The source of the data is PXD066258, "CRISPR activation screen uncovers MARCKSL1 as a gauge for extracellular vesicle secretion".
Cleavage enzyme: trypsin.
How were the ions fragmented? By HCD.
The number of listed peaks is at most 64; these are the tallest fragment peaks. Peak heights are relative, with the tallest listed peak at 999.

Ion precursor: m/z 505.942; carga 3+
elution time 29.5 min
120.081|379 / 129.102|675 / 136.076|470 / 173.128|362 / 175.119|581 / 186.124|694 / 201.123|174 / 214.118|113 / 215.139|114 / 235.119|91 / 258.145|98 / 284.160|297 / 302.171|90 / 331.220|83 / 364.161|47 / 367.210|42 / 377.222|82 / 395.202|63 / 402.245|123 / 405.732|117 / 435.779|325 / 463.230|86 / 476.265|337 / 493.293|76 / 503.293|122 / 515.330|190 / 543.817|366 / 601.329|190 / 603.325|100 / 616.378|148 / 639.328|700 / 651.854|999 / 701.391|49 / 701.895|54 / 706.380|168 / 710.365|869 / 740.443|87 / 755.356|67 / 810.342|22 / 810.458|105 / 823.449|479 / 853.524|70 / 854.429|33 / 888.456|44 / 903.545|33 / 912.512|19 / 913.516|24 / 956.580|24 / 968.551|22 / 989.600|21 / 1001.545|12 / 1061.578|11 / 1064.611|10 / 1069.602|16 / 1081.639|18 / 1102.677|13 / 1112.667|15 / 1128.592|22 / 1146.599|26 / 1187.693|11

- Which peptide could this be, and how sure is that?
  {"NVTDTDILALERR": "secure, 99%"}

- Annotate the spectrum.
  m/z 175.119: y1
m/z 331.220: y2
m/z 435.779: y7^2
m/z 493.293: y8^2
m/z 543.817: y9^2
m/z 601.329: y10^2
m/z 651.854: y11^2
m/z 701.391: y12^2
m/z 214.118: b2
m/z 740.443: y6-NH3
m/z 853.524: y7-NH3
m/z 968.551: y8-NH3
m/z 1069.602: y9-NH3
m/z 854.429: b8-H2O
m/z 186.124: a2
m/z 701.895: y12^2 isotope